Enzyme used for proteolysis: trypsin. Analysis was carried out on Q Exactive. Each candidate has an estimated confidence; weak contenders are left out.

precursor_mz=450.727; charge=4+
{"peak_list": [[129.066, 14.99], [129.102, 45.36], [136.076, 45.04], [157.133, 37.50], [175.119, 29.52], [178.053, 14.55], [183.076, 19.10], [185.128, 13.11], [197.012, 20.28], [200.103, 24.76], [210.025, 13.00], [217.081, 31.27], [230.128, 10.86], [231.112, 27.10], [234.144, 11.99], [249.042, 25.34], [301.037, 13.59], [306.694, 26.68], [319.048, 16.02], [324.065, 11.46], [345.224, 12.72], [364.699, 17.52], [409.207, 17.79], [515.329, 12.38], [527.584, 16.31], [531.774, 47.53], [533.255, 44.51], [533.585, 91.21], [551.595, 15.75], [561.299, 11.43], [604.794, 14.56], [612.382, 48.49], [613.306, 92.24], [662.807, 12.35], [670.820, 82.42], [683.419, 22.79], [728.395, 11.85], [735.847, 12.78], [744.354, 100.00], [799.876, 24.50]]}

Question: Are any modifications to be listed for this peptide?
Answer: Yes, modified as follows: carbamidomethylation on C10.

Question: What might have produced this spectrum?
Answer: LAQFDYGRKC[Carbamidomethyl]SEVAR - 99%

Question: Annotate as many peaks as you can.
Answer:
y1+ +R	175.119
y3+ +VA	345.224
y5+ +SE	561.299
y9++	531.774
y10++ +Y	613.306
y10+++	409.207
y11++ +D	670.820
y12++ +F	744.354
b2+ +LA	185.128
y10-NH3++	604.794
y12-NH3++	735.847
y13-NH3++	799.876
a2+	157.133
internal-AQ	200.103
internal-SE	217.081
imm(Y)	136.076

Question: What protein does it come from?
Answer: ATPase family AAA domain-containing protein 3A (ATAD3A, Q9NVI7, Homo sapiens), residues 506 to 520; it is shared, with other genes numbering 1.

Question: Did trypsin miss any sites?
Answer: 2 in total, after R8 and K9.

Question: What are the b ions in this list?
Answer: b2.

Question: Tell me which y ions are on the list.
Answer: y1, y3, y5, y9, y10, y11 and y12.